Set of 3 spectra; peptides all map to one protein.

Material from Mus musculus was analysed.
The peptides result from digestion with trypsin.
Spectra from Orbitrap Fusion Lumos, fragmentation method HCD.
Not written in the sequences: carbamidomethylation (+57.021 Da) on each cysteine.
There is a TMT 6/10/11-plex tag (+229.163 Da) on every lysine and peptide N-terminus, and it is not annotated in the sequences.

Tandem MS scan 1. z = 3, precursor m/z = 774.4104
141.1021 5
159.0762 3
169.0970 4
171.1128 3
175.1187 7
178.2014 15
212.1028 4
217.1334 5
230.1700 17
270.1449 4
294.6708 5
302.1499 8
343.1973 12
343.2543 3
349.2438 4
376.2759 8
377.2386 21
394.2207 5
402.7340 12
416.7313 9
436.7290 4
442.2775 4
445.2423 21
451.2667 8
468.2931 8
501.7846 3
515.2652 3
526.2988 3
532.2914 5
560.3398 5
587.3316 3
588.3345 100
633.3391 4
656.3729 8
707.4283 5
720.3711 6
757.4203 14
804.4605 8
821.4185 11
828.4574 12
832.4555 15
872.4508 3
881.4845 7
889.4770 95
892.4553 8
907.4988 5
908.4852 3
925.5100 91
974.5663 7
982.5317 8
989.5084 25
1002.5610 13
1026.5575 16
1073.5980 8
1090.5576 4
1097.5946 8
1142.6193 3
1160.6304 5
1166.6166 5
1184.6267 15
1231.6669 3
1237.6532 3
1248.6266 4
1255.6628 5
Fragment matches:
| m/z | ion |
|---|---|
| 588.3345 | b3 |
| 889.4770 | b6 |
| 925.5100 | y9-CH4SO |
| 989.5084 | y9 |
| 377.2386 | b1 |
| 230.1700 | cleaved tag |
| 1026.5575 | y10-CH4SO |
| 832.4555 | b5 |
| 1184.6267 | y12-CH4SO |
| 757.4203 | y7-CH4SO |
| 1002.5610 | b7 |
| 343.1973 | int. LASA |
| 828.4574 | y8-CH4SO |
| 821.4185 | y7 |
| 302.1499 | int. PFG |
| 804.4605 | a5 |
| 468.2931 | y4-CH4SO |
| 656.3729 | y6-CH4SO |
| 1073.5980 | b8 |
| 1097.5946 | y11-CH4SO |
| 892.4553 | y8 |
| 974.5663 | a7 |
| 175.1187 | y1 |
| 720.3711 | y6 |
| 532.2914 | y4 |
| 141.1021 | int. PA-CO |
| 1255.6628 | y13-CH4SO |
| 560.3398 | a3 |
| 1160.6304 | b9 |
| 212.1028 | int. PN |
| 270.1449 | int. ATP |
| 349.2438 | a1 |
| 1090.5576 | y10 |
| 1248.6266 | y12 |
| 169.0970 | int. PA |
| 633.3391 | y5 |
| 171.1128 | int. GL |
| 515.2652 | y4-NH3 |
| 872.4508 | b6-NH3 |
| 1231.6669 | b10 |
| 1142.6193 | b9-H2O |
| 159.0762 | int. AS |
Candidate sequences:
1. FPNPFGLASATPATSTPM[Oxidation]IR [firm, 99%]

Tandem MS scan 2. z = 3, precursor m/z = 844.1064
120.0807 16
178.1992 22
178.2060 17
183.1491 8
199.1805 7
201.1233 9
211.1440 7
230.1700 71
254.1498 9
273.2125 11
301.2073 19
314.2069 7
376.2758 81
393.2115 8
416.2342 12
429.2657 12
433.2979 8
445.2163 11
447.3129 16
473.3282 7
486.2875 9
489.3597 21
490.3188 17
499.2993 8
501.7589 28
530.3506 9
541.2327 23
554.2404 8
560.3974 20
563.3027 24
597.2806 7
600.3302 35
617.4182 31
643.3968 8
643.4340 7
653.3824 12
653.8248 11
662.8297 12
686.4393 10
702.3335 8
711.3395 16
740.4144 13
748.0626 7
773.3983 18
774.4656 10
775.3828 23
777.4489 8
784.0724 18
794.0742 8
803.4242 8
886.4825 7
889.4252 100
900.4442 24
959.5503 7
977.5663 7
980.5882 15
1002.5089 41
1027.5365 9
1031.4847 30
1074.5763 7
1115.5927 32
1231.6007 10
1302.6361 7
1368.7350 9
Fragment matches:
| m/z | ion |
|---|---|
| 889.4252 | b6 |
| 376.2758 | y1 |
| 230.1700 | cleaved tag |
| 1002.5089 | b7 |
| 1115.5927 | b8 |
| 1031.4847 | y6 |
| 563.3027 | b3 |
| 900.4442 | y5 |
| 775.3828 | b5 |
| 301.2073 | b1 |
| 490.3188 | y2 |
| 120.0807 | F immonium |
| 740.4144 | y4 |
| 653.3824 | y3 |
| 416.2342 | b2 |
| 273.2125 | a1 |
| 1231.6007 | y8 |
| 201.1233 | int. SI |
| 1368.7350 | b11-H2O |
| 1302.6361 | y9 |
Candidate sequences:
1. ADFPDNILIASIMCSYNK [firm, 99%]

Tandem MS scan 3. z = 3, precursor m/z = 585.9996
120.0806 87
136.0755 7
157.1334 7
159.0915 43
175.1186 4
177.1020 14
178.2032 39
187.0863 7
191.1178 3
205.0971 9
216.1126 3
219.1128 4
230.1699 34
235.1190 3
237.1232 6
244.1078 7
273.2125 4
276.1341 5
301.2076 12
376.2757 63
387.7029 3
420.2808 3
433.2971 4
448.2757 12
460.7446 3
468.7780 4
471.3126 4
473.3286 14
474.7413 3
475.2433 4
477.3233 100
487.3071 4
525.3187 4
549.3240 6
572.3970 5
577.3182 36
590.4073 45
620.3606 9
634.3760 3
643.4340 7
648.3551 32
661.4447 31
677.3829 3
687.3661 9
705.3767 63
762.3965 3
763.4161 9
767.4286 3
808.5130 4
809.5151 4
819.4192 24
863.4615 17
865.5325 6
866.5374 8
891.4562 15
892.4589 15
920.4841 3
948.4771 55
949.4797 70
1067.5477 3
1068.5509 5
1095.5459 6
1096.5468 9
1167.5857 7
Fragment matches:
| m/z | ion |
|---|---|
| 477.3233 | y2 |
| 120.0806 | F immonium |
| 376.2757 | y1 |
| 705.3767 | b5 |
| 948.4771 | b7 |
| 590.4073 | y3 |
| 159.0915 | W immonium |
| 577.3182 | b3 |
| 230.1699 | cleaved tag |
| 648.3551 | b4 |
| 661.4447 | y4 |
| 863.4615 | a6 |
| 892.4589 | b6 M+1 |
| 891.4562 | b6 |
| 177.1020 | int. GF-CO |
| 448.2757 | b2 |
| 301.2076 | b1 |
| 687.3661 | b5-H2O |
| 620.3606 | a4 |
| 205.0971 | int. GF |
| 244.1078 | int. GW |
| 643.4340 | y4-H2O |
| 549.3240 | a3 |
| 865.5325 | y6 |
| 1095.5459 | b8 |
| 572.3970 | y3-H2O |
| 276.1341 | int. GFA |
| 809.5151 | y5 M+1 |
| 808.5130 | y5 |
| 273.2125 | a1 |
| 219.1128 | int. FA |
| 920.4841 | a7 |
| 420.2808 | a2 |
| 191.1178 | int. FA-CO |
| 1067.5477 | a8 |
| 216.1126 | int. GW-CO |
| 677.3829 | a5 |
Candidate sequences:
1. AFEAGWGFALTK [firm, 99%]

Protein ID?
Dihydropyrimidine dehydrogenase [NADP(+)] (Dpyd, Q8CHR6).

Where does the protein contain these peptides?
FPNPFGLASATPATSTPMIR (542-561), AFEAGWGFALTK (563-574), ADFPDNILIASIMCSYNK (630-647).

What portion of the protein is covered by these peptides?
50 of 1025 residues, which is 5%.